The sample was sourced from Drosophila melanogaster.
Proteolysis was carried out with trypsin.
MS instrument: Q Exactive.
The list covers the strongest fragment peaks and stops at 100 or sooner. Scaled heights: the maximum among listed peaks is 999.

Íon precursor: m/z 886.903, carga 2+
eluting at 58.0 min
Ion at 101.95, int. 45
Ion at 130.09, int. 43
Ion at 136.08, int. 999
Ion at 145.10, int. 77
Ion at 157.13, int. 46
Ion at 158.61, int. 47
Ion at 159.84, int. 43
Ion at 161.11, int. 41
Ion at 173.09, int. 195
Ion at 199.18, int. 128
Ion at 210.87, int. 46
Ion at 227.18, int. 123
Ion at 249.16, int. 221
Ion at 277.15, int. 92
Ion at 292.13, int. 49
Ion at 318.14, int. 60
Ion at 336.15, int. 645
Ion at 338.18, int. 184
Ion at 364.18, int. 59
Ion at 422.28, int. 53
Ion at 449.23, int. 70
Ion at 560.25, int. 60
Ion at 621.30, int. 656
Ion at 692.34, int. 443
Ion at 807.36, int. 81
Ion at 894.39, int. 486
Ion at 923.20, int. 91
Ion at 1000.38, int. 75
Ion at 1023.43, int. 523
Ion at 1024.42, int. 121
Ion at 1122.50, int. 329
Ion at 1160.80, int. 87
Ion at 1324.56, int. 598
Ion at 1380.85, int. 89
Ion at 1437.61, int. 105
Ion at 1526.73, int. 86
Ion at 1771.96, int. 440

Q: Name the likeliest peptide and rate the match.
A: TAYISDVESDAPGEYR
Certainty: 99%

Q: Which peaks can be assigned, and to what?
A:
  136.08 Y immonium
  145.10 a2
  173.09 b2
  249.16 internal YI-CO
  277.15 internal YI
  318.14 b3-H2O
  336.15 b3
  338.18 y2
  364.18 internal YIS
  449.23 b4
  621.30 y5
  692.34 y6
  807.36 y7
  894.39 y8
  1023.43 y9
  1122.50 y10
  1324.56 y12

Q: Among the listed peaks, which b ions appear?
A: b2, b3 and b4.

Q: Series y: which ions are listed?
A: y2, y5, y6, y7, y8, y9, y10 and y12.